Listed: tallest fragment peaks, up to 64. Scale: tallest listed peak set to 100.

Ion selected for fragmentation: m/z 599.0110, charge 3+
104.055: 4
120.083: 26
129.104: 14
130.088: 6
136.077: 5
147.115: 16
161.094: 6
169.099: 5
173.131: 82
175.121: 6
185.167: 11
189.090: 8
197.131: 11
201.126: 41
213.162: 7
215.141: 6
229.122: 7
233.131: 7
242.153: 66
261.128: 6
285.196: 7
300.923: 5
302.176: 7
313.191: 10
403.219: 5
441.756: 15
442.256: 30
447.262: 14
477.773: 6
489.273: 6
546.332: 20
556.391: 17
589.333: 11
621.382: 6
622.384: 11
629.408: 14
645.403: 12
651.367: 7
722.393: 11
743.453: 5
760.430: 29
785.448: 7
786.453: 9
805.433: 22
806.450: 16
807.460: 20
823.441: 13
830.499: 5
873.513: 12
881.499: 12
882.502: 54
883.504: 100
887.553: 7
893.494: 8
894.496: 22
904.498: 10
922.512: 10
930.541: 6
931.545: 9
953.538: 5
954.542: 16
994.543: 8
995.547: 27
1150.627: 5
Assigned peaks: {"147.115": "y1", "447.262": "y4", "546.332": "y5", "645.403": "y6", "760.430": "y7", "873.513": "y8", "722.393": "b7", "823.441": "b8", "922.512": "b9", "1150.627": "b11", "129.104": "y1-H2O", "130.088": "y1-NH3", "805.433": "b8-H2O", "403.219": "b8-H2O^2", "904.498": "b9-H2O"}
Best match: VVTHDGITVLDVVSNVK (prob. 0.99)
Modified residues: none
Elemental formula: C79H135N21O26
Error: +12.5 ppm
Explained intensity: 20%
Backbone bonds with an ion: 8 of 16
Residues the ladder does not order: V1-I7, S14-V16

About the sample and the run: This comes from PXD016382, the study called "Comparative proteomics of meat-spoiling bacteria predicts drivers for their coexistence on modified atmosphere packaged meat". Proteolytic enzyme: trypsin. Acquisition: HCD on Q Exactive HF-X.